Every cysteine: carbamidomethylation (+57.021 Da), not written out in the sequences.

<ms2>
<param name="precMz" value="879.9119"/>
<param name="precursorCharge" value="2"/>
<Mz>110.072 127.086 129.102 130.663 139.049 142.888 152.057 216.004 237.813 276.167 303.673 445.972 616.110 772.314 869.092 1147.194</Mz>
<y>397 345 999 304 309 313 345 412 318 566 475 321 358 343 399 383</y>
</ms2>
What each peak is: no assignments
Putative peptide: no peptide assigned
Precursor neutral mass: 1757.809 Da

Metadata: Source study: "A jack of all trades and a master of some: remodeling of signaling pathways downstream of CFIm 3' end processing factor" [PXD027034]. Organism(s): Homo sapiens. Conditions of this sample: material: cultured cells (cell line). Source instrument: Q Exactive HF.